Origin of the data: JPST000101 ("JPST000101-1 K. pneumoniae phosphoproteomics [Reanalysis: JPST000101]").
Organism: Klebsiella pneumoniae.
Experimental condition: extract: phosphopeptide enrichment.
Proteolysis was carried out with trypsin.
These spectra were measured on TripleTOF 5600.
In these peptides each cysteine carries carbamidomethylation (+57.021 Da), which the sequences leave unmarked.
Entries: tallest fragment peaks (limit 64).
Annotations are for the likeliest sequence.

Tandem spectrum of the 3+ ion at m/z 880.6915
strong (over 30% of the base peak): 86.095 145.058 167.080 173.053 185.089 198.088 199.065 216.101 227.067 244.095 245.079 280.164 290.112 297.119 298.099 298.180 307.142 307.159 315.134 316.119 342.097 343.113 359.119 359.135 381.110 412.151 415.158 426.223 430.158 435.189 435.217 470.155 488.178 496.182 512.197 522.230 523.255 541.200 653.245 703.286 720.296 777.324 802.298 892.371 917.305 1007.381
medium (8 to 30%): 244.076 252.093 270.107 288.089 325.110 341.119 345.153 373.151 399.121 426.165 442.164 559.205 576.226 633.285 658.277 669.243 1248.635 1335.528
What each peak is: y2 +CK at 307.142 | y5 +SGA at 522.230 | b2 +DG at 173.053 | b3 +A at 244.095 | b6 +EDA at 559.205 | b8 +QD at 802.298 | b9 +D at 917.305 | y2-NH3 at 290.112 | b5-H2O at 470.155 | b7-H2O at 669.243 | a2 at 145.058 | a3 at 216.101 | internal QDD at 359.119 | internal DAQD at 430.158 | Imm-L/I at 86.095
Assignment: DGAEDAQDDLALSIQDDGCESGACK
Match confidence: very likely, 90%
Modified residues: only the fixed ones
Mass error: -2.7 ppm
Matched intensity: 28%
Bond coverage: 7 of 24
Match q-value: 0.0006
Protein's organism: Klebsiella pneumoniae
Neutral mass: 2639.053 Da
Order taken from the database: D1-G2, E4-A6, Q7-D8, L10-E20, S21-A23, C24-K25